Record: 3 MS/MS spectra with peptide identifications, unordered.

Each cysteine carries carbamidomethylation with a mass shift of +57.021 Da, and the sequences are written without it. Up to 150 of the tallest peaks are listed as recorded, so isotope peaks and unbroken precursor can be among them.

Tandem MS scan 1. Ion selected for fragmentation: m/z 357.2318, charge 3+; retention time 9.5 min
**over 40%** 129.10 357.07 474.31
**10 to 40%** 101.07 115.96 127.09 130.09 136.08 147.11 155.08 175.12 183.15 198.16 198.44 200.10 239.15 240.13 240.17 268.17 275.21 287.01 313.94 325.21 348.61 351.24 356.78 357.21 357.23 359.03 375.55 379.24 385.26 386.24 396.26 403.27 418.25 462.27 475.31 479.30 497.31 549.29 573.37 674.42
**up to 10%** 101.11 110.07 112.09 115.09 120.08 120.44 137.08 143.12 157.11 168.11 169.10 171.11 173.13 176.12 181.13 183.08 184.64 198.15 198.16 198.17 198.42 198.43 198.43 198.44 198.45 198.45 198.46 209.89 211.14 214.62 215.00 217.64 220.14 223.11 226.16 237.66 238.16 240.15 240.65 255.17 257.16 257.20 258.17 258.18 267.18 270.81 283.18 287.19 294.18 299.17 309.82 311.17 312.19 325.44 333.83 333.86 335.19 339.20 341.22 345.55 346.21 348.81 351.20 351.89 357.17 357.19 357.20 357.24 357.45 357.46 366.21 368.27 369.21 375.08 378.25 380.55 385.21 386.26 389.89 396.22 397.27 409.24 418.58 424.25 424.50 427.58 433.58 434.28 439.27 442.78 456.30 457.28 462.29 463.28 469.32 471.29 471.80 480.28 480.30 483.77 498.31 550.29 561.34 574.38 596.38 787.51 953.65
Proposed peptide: KGPLTVAQKK [0.99]
Explained peaks:
101.07  imm. Q
101.11  a1
129.10  y1-H2O
130.09  y1-NH3
147.11  y1
168.11  b2-H2O
169.10  b2-NH3
237.66  y4 2+
240.65  b5-NH3 2+
257.20  y2-H2O
258.18  y2-NH3
268.17  int GPL
275.21  y2
283.18  b3
287.19  y5 2+
294.18  int PLT-H2O
299.17  int VAQ
312.19  int PLT
368.27  a4
369.21  int GPLT
378.25  b4-H2O
379.24  b4-NH3
385.26  y3-H2O
386.24  y3-NH3
386.26  y3-H2O isotope
396.26  b4
397.27  b4 isotope
403.27  y3
442.78  y8 2+
456.30  y4-H2O
457.28  y4-NH3
462.29  b9 2+
469.32  a5
471.29  y9 2+
471.80  y9 2+ isotope
474.31  y4
475.31  y4 isotope
479.30  b5-H2O
480.28  b5-NH3
480.30  b5-H2O isotope
497.31  b5
498.31  b5 isotope
573.37  y5
574.38  y5 isotope
596.38  b6
674.42  y6
787.51  y7

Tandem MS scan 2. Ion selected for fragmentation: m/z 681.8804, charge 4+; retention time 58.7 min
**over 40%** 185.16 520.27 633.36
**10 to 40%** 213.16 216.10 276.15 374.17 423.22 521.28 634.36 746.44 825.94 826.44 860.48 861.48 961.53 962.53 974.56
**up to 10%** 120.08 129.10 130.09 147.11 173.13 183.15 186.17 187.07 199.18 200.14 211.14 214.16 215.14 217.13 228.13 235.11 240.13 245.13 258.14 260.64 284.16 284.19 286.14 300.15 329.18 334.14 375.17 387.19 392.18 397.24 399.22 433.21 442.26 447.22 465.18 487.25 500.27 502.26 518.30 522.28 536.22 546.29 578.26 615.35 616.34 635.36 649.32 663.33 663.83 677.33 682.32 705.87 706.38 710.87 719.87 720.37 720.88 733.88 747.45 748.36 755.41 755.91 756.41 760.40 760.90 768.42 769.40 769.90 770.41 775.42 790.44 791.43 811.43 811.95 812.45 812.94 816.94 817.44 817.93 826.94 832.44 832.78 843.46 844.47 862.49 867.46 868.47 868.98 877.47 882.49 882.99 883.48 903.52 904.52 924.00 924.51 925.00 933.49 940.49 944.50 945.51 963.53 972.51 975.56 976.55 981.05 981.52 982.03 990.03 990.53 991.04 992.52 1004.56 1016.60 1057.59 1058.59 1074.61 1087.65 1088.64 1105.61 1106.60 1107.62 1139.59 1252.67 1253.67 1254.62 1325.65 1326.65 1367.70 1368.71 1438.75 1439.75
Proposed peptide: LVADFMAKKFSLDALITNILPFEK [0.99]
Explained peaks:
120.08  imm. F
129.10  y1-H2O
130.09  y1-NH3
147.11  y1
183.15  int LP-CO
185.16  a2
186.17  a2 isotope
187.07  int AD
200.14  int AK
211.14  int LP
213.16  b2
214.16  b2 isotope
215.14  int IT
216.10  int TN
217.13  int PF-CO
228.13  int NI
235.11  int FS
245.13  int PF
258.14  y2-H2O
260.64  y4 2+
276.15  y2
284.19  b3
286.14  int VAD
300.15  int LDA
329.18  int ITN
334.14  int ADF
374.17  int PFE
375.17  int PFE isotope
387.19  int SLDA
399.22  b4
423.22  y3
433.21  int VADF
442.26  int LITN
465.18  int ADFM
487.25  int LPFE
502.26  y4-H2O
518.30  a5
520.27  y4
521.28  y4 isotope
522.28  y4 2nd isotope
546.29  b5
615.35  y5-H2O
633.36  y5
634.36  y5 isotope
635.36  y5 2nd isotope
677.33  b6
720.37  a7
733.88  b13 2+
746.44  y6
747.45  y6 isotope
748.36  b7
760.40  b14-H2O 2+
760.90  b14-H2O 2+ isotope
769.40  b14 2+
769.90  b14 2+ isotope
770.41  b14 2+ 2nd isotope
816.94  b15-H2O 2+
817.44  b15-H2O 2+ isotope
825.94  b15 2+
826.44  b15 2+ isotope
826.94  b15 2+ 2nd isotope
843.46  y7-NH3
844.47  y7-NH3 isotope
860.48  y7
861.48  y7 isotope
862.49  y7 2nd isotope
882.49  b16 2+
882.99  b16 2+ isotope
924.00  b17-H2O 2+
924.51  b17-NH3 2+
925.00  b17-NH3 2+ isotope
944.50  y8-NH3
945.51  y8-NH3 isotope
961.53  y8
962.53  y8 isotope
963.53  y8 2nd isotope
981.52  b18-NH3 2+
982.03  b18-NH3 2+ isotope
990.03  b18 2+
990.53  b18 2+ isotope
991.04  b18 2+ 2nd isotope
1004.56  b9
1057.59  y9-NH3
1058.59  y9-NH3 isotope
1074.61  y9

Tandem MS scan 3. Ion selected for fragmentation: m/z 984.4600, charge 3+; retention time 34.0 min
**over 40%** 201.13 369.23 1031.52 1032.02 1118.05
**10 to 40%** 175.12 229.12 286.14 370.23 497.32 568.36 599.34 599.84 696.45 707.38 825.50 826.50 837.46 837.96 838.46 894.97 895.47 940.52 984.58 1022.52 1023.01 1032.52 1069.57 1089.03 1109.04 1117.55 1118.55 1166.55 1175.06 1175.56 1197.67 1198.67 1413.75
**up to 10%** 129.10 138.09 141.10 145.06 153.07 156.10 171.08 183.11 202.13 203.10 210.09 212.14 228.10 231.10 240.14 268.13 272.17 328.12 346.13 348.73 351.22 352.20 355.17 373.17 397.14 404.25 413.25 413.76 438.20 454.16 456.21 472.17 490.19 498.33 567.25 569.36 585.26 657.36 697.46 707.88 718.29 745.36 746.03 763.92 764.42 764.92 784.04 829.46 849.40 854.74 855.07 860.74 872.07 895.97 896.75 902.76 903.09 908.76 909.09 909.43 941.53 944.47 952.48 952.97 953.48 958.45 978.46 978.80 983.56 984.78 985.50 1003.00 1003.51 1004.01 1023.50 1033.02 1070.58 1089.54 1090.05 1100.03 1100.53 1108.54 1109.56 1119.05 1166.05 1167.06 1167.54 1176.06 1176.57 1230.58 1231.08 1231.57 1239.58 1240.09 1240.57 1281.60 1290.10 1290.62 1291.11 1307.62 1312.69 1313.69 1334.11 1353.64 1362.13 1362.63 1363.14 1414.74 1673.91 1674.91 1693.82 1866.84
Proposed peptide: DLGSTEDGDGTDDFLTDKEDEKAKPPR [0.99]
Explained peaks:
145.06  int GS
175.12  y1
201.13  a2
202.13  a2 isotope
203.10  int TE-CO
229.12  b2
231.10  int TE
268.13  b3-H2O
272.17  y2
286.14  b3
328.12  int TED-H2O
346.13  int TED
348.73  y6 2+
351.22  y3-H2O
352.20  y3-NH3
355.17  b4-H2O
369.23  y3
370.23  y3 isotope
373.17  b4
404.25  y7-H2O 2+
413.25  y7 2+
413.76  y7 2+ isotope
456.21  b5-H2O
497.32  y4
498.33  y4 isotope
568.36  y5
569.36  y5 isotope
585.26  b6-H2O
599.34  y10 2+
599.84  y10 2+ isotope
696.45  y6
697.46  y6 isotope
707.38  y12 2+
707.88  y12 2+ isotope
718.29  b7
763.92  y13 2+
764.42  y13 2+ isotope
764.92  y13 2+ 2nd isotope
825.50  y7
826.50  y7 isotope
837.46  y14 2+
837.96  y14 2+ isotope
838.46  y14 2+ 2nd isotope
894.97  y15 2+
895.47  y15 2+ isotope
895.97  y15 2+ 2nd isotope
940.52  y8
941.53  y8 isotope
952.48  y16 2+
978.46  precursor-H2O 3+
978.80  precursor-H2O 3+ isotope
1003.00  y17 2+
1003.51  y17 2+ isotope
1004.01  y17 2+ 2nd isotope
1022.52  y18-H2O 2+
1023.01  y18-NH3 2+
1031.52  y18 2+
1032.02  y18 2+ isotope
1032.52  y18 2+ 2nd isotope
1033.02  y18 2+ 3rd isotope
1069.57  y9
1070.58  y9 isotope
1089.03  y19 2+
1089.54  y19 2+ isotope
1090.05  y19 2+ 2nd isotope
1108.54  y20-H2O 2+
1109.04  y20-NH3 2+
1117.55  y20 2+
1118.05  y20 2+ isotope
1118.55  y20 2+ 2nd isotope
1119.05  y20 2+ 3rd isotope
1166.05  y21-H2O 2+
1166.55  y21-NH3 2+
1167.06  y21-NH3 2+ isotope
1175.06  y21 2+
1175.56  y21 2+ isotope
1176.06  y21 2+ 2nd isotope
1197.67  y10
1198.67  y10 isotope
1230.58  y22-H2O 2+
1231.08  y22-H2O 2+ isotope
1231.57  y22-H2O 2+ 2nd isotope
1239.58  y22 2+
1240.09  y22 2+ isotope
1281.60  y23-NH3 2+
1290.10  y23 2+
1312.69  y11
1313.69  y11 isotope
1362.13  y25 2+
1362.63  y25 2+ isotope
1363.14  y25 2+ 2nd isotope
1413.75  y12
1414.74  y12 isotope
1673.91  y14

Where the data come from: Sample source (organism): Homo sapiens. Proteins were digested with trypsin. MS2 fragmentation method: HCD.